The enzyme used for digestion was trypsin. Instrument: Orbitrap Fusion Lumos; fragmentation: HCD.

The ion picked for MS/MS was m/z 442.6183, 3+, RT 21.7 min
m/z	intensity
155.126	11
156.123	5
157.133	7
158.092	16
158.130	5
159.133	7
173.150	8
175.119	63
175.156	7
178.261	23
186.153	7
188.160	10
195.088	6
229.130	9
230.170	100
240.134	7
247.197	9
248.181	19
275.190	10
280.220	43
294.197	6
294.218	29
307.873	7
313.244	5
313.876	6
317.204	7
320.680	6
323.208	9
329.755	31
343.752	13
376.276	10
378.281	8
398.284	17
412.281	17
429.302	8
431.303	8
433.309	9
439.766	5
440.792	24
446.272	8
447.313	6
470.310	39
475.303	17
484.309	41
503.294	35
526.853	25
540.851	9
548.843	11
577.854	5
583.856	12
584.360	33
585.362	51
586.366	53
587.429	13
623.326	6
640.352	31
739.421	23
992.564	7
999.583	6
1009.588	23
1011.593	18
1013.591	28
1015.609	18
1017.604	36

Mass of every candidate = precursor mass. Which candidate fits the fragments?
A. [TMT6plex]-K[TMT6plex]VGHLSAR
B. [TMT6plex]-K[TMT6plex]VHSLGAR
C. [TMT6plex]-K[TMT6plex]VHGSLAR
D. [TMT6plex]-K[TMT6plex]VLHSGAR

Choice C ([TMT6plex]-K[TMT6plex]VHGSLAR).

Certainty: very high, 99%
Labelled peaks: {"175.119": "y1", "446.272": "y4", "503.294": "y5", "640.352": "y6", "320.680": "y6^2", "739.421": "y7", "587.429": "b1", "294.218": "b1^2", "343.752": "b2^2", "412.281": "b3^2", "440.792": "b4^2", "484.309": "b5^2", "540.851": "b6^2", "158.092": "y1-NH3", "229.130": "y2-NH3", "623.326": "y6-NH3", "475.303": "b5-H2O^2", "230.170": "whole tag"}